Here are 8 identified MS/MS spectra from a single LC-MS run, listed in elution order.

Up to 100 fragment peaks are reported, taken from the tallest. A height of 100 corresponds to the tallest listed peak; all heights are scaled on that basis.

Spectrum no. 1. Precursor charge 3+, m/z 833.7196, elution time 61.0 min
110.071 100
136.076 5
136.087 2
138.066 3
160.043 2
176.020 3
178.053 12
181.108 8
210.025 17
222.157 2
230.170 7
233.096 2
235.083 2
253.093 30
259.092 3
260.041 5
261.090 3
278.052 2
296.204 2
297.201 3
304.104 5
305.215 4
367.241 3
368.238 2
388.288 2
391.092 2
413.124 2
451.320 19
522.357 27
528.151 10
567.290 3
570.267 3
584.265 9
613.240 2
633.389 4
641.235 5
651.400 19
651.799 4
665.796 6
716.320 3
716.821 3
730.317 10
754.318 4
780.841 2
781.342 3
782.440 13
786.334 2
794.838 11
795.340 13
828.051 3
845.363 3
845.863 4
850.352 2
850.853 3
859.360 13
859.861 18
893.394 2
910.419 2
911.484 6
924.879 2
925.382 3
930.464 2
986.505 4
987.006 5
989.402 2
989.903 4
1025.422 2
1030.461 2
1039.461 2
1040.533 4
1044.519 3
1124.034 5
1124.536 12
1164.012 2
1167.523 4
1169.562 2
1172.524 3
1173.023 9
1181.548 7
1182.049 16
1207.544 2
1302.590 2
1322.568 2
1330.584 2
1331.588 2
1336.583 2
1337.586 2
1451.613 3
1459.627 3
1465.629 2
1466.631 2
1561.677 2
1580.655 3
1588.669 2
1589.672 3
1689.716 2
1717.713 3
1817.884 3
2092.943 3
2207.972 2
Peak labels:
| m/z | ion |
|---|---|
| 110.071 | imm. H |
| 136.076 | imm. Y |
| 233.096 | internal EM-28 |
| 235.083 | b2-18 |
| 253.093 | b2 |
| 259.092 | internal EE |
| 261.090 | internal EM |
| 305.215 | intact tag |
| 391.092 | internal DC[Carbamidomethyl]D |
| 413.124 | b3 |
| 451.320 | y1 |
| 522.357 | y2 |
| 528.151 | b4 |
| 584.265 | b9^2 |
| 613.240 | a5 |
| 633.389 | y3-18 |
| 641.235 | b5 |
| 651.400 | y3 |
| 665.796 | b10^2 |
| 730.317 | b11^2 |
| 754.318 | b6 |
| 782.440 | y4 |
| 794.838 | b12^2 |
| 795.340 | b12^2 isotope |
| 828.051 | prec-17^3 |
| 850.352 | b13-18^2 |
| 850.853 | b13-17^2 |
| 859.360 | b13^2 |
| 859.861 | b13^2 isotope |
| 893.394 | b7-17 |
| 910.419 | b7 |
| 911.484 | y5 |
| 924.879 | b14^2 |
| 925.382 | b14^2 isotope |
| 986.505 | y13^2 |
| 987.006 | y13^2 isotope |
| 989.402 | b15^2 |
| 989.903 | b15^2 isotope |
| 1039.461 | b8 |
| 1040.533 | y6 |
| 1124.034 | y15^2 |
| 1124.536 | y15^2 isotope |
| 1167.523 | b9 |
| 1169.562 | y7 |
| 1173.023 | y16-17^2 |
| 1181.548 | y16^2 |
| 1182.049 | y16^2 isotope |
| 1302.590 | a10 |
| 1330.584 | b10 |
| 1331.588 | b10 isotope |
| 1459.627 | b11 |
| 1588.669 | b12 |
| 1589.672 | b12 isotope |
| 1689.716 | a13 |
| 1717.713 | b13 |
Candidates:
1) HDC[Carbamidomethyl]DLLREQYEEEMEAK[TMTpro] - 0.99

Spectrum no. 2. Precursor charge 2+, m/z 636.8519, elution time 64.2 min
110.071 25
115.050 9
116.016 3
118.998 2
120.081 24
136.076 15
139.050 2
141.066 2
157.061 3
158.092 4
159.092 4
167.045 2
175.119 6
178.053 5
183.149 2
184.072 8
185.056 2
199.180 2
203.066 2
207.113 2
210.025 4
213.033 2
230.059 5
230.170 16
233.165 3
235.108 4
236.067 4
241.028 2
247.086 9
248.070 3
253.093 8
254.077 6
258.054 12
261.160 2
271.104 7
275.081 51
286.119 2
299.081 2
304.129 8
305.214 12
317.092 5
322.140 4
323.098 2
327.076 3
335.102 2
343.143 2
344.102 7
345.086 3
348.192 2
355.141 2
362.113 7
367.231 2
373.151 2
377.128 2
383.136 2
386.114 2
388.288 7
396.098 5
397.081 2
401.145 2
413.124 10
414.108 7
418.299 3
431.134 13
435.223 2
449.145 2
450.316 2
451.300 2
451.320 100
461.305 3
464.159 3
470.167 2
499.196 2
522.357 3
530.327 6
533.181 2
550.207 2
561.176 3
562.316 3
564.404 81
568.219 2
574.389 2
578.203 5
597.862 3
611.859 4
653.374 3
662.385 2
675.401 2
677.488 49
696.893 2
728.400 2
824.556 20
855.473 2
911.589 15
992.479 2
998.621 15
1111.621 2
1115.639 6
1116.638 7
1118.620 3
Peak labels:
| m/z | ion |
|---|---|
| 120.081 | imm. F |
| 207.113 | internal SF-28 |
| 230.059 | internal C[Carbamidomethyl]S-18 |
| 233.165 | internal FL-28 |
| 235.108 | internal SF |
| 247.086 | a2 |
| 248.070 | internal C[Carbamidomethyl]S |
| 258.054 | b2-17 |
| 261.160 | internal FL |
| 275.081 | b2 |
| 304.129 | internal SSF-18 |
| 305.214 | intact tag |
| 317.092 | internal C[Carbamidomethyl]SS-18 |
| 322.140 | internal SSF |
| 335.102 | internal C[Carbamidomethyl]SS |
| 344.102 | b3-18 |
| 345.086 | b3-17 |
| 348.192 | internal SFL |
| 362.113 | b3 |
| 431.134 | b4-18 |
| 435.223 | internal SSFL |
| 449.145 | b4 |
| 451.320 | y1 |
| 564.404 | y2 |
| 578.203 | b5-18 |
| 677.488 | y3 |
| 824.556 | y4 |
| 911.589 | y5 |
| 998.621 | y6 |
Candidates:
1) NC[Carbamidomethyl]SSFLIK[TMTpro] - 0.99

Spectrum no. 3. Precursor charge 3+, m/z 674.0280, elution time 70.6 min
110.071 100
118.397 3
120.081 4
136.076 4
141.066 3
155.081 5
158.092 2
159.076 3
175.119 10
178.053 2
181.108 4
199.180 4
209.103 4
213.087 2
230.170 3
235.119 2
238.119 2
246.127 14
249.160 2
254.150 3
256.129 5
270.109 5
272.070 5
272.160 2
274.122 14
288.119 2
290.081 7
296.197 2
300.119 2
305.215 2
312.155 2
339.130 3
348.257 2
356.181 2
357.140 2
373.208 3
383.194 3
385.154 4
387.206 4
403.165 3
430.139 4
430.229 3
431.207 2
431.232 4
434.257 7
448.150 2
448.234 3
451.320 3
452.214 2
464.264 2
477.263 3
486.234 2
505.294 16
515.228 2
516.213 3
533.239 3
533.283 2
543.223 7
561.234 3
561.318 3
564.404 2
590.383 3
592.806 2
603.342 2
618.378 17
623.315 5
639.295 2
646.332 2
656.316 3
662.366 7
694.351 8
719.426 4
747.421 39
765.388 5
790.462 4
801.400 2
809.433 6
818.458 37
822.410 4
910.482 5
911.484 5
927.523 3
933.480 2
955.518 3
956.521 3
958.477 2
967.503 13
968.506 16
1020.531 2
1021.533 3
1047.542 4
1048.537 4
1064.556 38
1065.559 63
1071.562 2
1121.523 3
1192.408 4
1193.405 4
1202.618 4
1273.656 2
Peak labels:
| m/z | ion |
|---|---|
| 110.071 | imm. H |
| 120.081 | imm. F |
| 141.066 | internal GT-18 |
| 155.081 | internal PG |
| 158.092 | y1-17 |
| 159.076 | internal GT |
| 175.119 | y1 |
| 181.108 | internal AH-28 |
| 209.103 | internal AH |
| 235.119 | internal HP |
| 238.119 | internal PGT-18 |
| 246.127 | internal LC[Carbamidomethyl]-28 |
| 256.129 | internal PGT |
| 274.122 | internal LC[Carbamidomethyl] |
| 305.215 | intact tag |
| 387.206 | internal LC[Carbamidomethyl]I |
| 431.207 | y3-17 |
| 434.257 | b1 |
| 448.234 | y3 |
| 505.294 | b2 |
| 561.318 | y4 |
| 590.383 | a3 |
| 618.378 | b3 |
| 662.366 | y5 |
| 719.426 | a4 |
| 747.421 | b4 |
| 790.462 | a5 |
| 809.433 | y6 |
| 818.458 | b5 |
| 910.482 | y7 |
| 911.484 | y7 isotope |
| 927.523 | a6 |
| 955.518 | b6 |
| 956.521 | b6 isotope |
| 967.503 | y8 |
| 968.506 | y8 isotope |
| 1064.556 | y9 |
| 1065.559 | y9 isotope |
Candidates:
1) [TMTpro]-EALEAHPGTFTLC[Carbamidomethyl]IR as its M+1 isotope - 0.99

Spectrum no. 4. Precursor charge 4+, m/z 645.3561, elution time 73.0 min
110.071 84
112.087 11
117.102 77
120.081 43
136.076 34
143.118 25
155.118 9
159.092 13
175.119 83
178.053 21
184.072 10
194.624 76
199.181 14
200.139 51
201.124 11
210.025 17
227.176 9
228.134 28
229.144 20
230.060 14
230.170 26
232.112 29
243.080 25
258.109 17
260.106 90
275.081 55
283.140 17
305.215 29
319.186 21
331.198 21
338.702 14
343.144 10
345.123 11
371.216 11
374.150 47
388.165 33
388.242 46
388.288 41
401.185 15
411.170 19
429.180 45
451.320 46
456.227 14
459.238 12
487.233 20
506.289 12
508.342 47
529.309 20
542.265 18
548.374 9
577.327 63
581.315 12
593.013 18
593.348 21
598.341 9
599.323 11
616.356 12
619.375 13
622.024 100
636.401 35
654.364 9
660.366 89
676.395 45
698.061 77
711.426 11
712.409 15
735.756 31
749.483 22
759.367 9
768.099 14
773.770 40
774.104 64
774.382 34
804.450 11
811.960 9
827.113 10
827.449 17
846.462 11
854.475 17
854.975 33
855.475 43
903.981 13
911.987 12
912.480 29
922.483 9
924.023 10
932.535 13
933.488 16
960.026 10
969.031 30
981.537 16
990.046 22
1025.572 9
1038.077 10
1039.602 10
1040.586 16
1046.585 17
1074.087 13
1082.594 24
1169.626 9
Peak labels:
| m/z | ion |
|---|---|
| 112.087 | imm. R-17 |
| 175.119 | y1 |
| 194.624 | y3^2 |
| 232.112 | a2 |
| 258.109 | internal EGA |
| 260.106 | b2 |
| 305.215 | intact tag |
| 371.216 | y3-17 |
| 374.150 | b3 |
| 388.165 | internal C[Carbamidomethyl]NL |
| 388.242 | y3 |
| 459.238 | a4 |
| 487.233 | b4 |
| 529.309 | y10^2 |
| 593.013 | y14^3 |
| 593.348 | y14^3 isotope |
| 598.341 | y5-18 |
| 599.323 | y5-17 |
| 616.356 | y5 |
| 619.375 | internal K[TMTpro]EG |
| 622.024 | y15^3 |
| 660.366 | y16^3 |
| 698.061 | y17^3 |
| 711.426 | y6-18 |
| 712.409 | y6-17 |
| 735.756 | y18^3 |
| 773.770 | y19^3 |
| 774.104 | y19^3 isotope |
| 827.113 | y20^3 |
| 827.449 | y20^3 isotope |
| 924.023 | y15-17^2 |
| 932.535 | y15^2 |
| 981.537 | y16-17^2 |
| 990.046 | y16^2 |
| 1038.077 | y17-17^2 |
| 1039.602 | y10-18 |
| 1040.586 | y10-17 |
| 1046.585 | y17^2 |
| 1169.626 | y11-17 |
Candidates:
1) VC[Carbamidomethyl]NLIDSGTK[TMTpro]EGASILLDGRR - 0.99

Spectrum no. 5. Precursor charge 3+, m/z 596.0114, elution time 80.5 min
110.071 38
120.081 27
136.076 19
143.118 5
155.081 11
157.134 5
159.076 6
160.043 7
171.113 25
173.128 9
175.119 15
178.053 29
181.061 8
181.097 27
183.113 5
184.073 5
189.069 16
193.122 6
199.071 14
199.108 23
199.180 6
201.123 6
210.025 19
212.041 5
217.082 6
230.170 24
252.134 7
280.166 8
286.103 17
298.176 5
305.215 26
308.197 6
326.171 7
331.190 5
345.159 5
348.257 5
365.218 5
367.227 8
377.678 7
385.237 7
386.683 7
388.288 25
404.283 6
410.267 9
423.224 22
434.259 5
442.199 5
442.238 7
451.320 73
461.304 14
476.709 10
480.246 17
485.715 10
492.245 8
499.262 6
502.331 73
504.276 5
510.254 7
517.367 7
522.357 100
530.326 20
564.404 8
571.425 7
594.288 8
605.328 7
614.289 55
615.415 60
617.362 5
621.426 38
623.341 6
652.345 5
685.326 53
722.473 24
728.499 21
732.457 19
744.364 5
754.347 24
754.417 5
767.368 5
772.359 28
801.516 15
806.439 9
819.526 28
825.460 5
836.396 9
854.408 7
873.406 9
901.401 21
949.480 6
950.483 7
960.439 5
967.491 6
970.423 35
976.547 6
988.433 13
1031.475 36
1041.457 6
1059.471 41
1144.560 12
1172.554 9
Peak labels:
| m/z | ion |
|---|---|
| 189.069 | b2 |
| 252.134 | internal GPP |
| 280.166 | internal SIP-18 |
| 298.176 | internal SIP |
| 305.215 | intact tag |
| 308.197 | internal PPL |
| 326.171 | internal PLD |
| 345.159 | b4 |
| 365.218 | internal GPPL |
| 410.267 | y5^2 |
| 423.224 | internal PPLD |
| 451.320 | y1 |
| 510.254 | internal PPLDS |
| 522.357 | y2 |
| 621.426 | y3 |
| 623.341 | internal PPLDSI |
| 652.345 | b7 |
| 722.473 | y4 |
| 767.368 | b8 |
| 801.516 | y5-18 |
| 819.526 | y5 |
| 836.396 | b9-18 |
| 854.408 | b9 |
| 949.480 | b10-18 |
| 950.483 | b10-18 isotope |
| 967.491 | b10 |
Candidates:
1) MGVGPPLDSIPTVAK[TMTpro] - 0.99

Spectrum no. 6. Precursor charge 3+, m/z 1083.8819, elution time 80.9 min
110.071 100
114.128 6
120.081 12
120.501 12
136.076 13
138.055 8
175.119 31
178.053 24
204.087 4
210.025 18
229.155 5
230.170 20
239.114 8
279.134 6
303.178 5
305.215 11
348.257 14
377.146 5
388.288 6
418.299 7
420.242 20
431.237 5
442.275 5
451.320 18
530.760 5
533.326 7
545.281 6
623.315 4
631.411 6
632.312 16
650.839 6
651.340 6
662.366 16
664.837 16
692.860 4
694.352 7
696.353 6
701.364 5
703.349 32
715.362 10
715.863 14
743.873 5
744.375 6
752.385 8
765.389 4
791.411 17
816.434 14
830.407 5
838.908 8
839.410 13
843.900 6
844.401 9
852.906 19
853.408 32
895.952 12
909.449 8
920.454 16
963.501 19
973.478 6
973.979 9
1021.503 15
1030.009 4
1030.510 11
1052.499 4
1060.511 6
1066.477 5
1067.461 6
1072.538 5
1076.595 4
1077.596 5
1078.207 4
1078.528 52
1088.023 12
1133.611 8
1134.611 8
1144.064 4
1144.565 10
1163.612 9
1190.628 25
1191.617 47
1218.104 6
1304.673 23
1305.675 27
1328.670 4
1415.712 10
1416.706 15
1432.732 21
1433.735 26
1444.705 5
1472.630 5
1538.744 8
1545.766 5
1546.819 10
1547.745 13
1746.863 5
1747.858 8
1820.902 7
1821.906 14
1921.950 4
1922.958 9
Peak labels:
| m/z | ion |
|---|---|
| 110.071 | imm. H |
| 120.081 | imm. F |
| 175.119 | y1 |
| 239.114 | internal HT |
| 303.178 | y2 |
| 305.215 | intact tag |
| 377.146 | internal TGW[Dioxidation] |
| 420.242 | b1 |
| 431.237 | y3 |
| 533.326 | b2 |
| 545.281 | y4 |
| 632.312 | y5 |
| 662.366 | b3 |
| 664.837 | b9^2 |
| 703.349 | y6 |
| 715.362 | b10^2 |
| 715.863 | b10^2 isotope |
| 743.873 | b11^2 |
| 744.375 | b11^2 isotope |
| 791.411 | b4 |
| 816.434 | y7 |
| 843.900 | b12-18^2 |
| 844.401 | b12-18^2 isotope |
| 852.906 | b12^2 |
| 853.408 | b12^2 isotope |
| 909.449 | b13^2 |
| 920.454 | b5 |
| 963.501 | y8 |
| 973.478 | b14^2 |
| 973.979 | b14^2 isotope |
| 1021.503 | b6 |
| 1030.009 | y18^2 |
| 1030.510 | b15^2 |
| 1060.511 | b7-18 |
| 1076.595 | y9 |
| 1077.596 | y9 isotope |
| 1078.207 | prec-17^3 |
| 1078.528 | b7 |
| 1133.611 | y10 |
| 1134.611 | y10 isotope |
| 1144.064 | b18^2 |
| 1144.565 | b18^2 isotope |
| 1163.612 | a8 |
| 1190.628 | y11 |
| 1191.617 | b8 |
| 1304.673 | y12 |
| 1305.675 | y12 isotope |
| 1328.670 | b9 |
| 1432.732 | y13 |
| 1433.735 | y13 isotope |
| 1746.863 | y15-17 |
| 1747.858 | y15-17 isotope |
| 1820.902 | y16 |
| 1821.906 | y16 isotope |
| 1921.950 | y17 |
| 1922.958 | y17 isotope |
Candidates:
1) [TMTpro]-DLEEETGLHTGW[Dioxidation]IQNGGLFIASNQQR - 0.90

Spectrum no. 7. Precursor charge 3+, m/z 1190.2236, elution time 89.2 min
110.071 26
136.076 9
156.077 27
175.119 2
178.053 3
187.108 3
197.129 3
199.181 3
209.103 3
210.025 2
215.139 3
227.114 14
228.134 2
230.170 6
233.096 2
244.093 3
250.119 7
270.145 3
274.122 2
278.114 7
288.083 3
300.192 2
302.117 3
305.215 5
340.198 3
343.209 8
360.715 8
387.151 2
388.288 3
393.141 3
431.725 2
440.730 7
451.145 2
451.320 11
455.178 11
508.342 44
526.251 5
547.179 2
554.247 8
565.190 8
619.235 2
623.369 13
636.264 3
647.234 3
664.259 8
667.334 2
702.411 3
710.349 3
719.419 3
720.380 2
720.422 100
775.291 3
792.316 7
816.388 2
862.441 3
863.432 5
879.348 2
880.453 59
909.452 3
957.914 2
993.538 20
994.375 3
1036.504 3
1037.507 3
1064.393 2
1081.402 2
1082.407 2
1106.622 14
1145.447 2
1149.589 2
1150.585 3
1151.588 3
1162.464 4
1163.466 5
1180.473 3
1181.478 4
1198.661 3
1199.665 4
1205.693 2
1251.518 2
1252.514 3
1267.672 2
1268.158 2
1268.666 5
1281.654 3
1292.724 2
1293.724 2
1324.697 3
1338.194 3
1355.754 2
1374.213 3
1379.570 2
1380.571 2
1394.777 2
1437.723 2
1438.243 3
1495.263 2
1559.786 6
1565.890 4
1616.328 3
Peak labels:
| m/z | ion |
|---|---|
| 136.076 | imm. Y |
| 187.108 | internal SV |
| 228.134 | internal VQ |
| 233.096 | internal MT |
| 250.119 | a2 |
| 274.122 | internal IC[Carbamidomethyl] |
| 278.114 | b2 |
| 288.083 | internal DGD |
| 300.192 | internal SVL |
| 305.215 | intact tag |
| 360.715 | y4^2 |
| 387.151 | internal DGDV |
| 393.141 | b3 |
| 431.725 | y5-18^2 |
| 440.730 | y5^2 |
| 451.145 | internal YDGD |
| 451.320 | y1 |
| 508.342 | y2 |
| 547.179 | b5-18 |
| 565.190 | b5 |
| 623.369 | y3 |
| 636.264 | a6 |
| 647.234 | b6-17 |
| 664.259 | b6 |
| 702.411 | y4-18 |
| 720.422 | y4 |
| 775.291 | b7-17 |
| 792.316 | b7 |
| 862.441 | y5-18 |
| 863.432 | y5-17 |
| 879.348 | b8 |
| 880.453 | y5 |
| 993.538 | y6 |
| 994.375 | b9 |
| 1081.402 | b10 |
| 1082.407 | b10 isotope |
| 1106.622 | y7 |
| 1150.585 | y19-18^2 |
| 1162.464 | b11-18 |
| 1163.466 | b11-18 isotope |
| 1180.473 | b11 |
| 1181.478 | b11 isotope |
| 1205.693 | y8 |
| 1251.518 | b12 |
| 1252.514 | b12 isotope |
| 1292.724 | y9 |
| 1293.724 | y9 isotope |
| 1379.570 | b13 |
| 1380.571 | b13 isotope |
Candidates:
1) NYDGDVQSDSVAQGYGSLGMMTSVLIC[Carbamidomethyl]PDGK[TMTpro] - 0.99

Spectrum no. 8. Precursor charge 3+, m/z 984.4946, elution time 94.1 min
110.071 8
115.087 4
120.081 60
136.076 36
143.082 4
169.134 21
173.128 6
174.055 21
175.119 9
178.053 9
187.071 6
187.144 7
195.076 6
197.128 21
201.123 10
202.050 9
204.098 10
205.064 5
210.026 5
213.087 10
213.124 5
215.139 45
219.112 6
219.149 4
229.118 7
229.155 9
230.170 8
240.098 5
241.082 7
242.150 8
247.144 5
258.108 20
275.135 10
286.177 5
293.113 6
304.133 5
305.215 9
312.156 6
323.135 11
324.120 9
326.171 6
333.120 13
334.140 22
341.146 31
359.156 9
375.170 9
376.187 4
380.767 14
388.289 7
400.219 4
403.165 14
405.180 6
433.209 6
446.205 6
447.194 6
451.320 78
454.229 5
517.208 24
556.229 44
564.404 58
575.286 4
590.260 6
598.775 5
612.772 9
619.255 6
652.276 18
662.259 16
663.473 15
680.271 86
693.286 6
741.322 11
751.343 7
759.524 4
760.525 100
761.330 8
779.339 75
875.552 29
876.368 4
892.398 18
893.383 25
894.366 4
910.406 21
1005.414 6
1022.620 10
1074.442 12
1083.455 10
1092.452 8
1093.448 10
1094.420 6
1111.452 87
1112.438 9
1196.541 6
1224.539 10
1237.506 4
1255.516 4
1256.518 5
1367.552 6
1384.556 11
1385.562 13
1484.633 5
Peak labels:
| m/z | ion |
|---|---|
| 120.081 | imm. F |
| 136.076 | imm. Y |
| 173.128 | a2 |
| 201.123 | b2 |
| 304.133 | internal VGM[Oxidation] |
| 305.215 | intact tag |
| 312.156 | internal DPV |
| 334.140 | internal FAD |
| 375.170 | internal GM[Oxidation]VA |
| 376.187 | internal EVF |
| 380.767 | y4^2 |
| 405.180 | b4 |
| 433.209 | internal VFAD |
| 451.320 | y1 |
| 564.404 | y2 |
| 575.286 | b6 |
| 663.473 | y3 |
| 760.525 | y4 |
| 875.552 | y5 |
| 1005.414 | b10 |
| 1022.620 | y6 |
| 1074.442 | b11-18 |
| 1092.452 | b11 |
| 1093.448 | b11 isotope |
| 1237.506 | b12-18 |
| 1255.516 | b12 |
| 1256.518 | b12 isotope |
| 1384.556 | b13 |
| 1385.562 | b13 isotope |
Candidates:
1) TVGM[Oxidation]VAGDEESYEVFADLFDPVIK[TMTpro] - 0.99

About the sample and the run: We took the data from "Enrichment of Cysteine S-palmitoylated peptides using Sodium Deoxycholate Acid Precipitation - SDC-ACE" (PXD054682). Organisms in this study: Acyrthosiphon pisum and Mus musculus. Sample conditions: material: tissue membrane protein fraction (pooled TMT mix of six tissues); tmt channels: kidney, heart, brain, liver, brown adipose tissue, white adipose tissue (2 replicates each), tissue mixture; extract: SDC-ACE enriched de-palmitoylated peptides; method: TMTpro labelling, high pH RP fractionation, Orbitrap Exploris 480, HCD; fraction: high pH fraction 05. The peptides come from proteins digested with trypsin. The fragmentation method was HCD.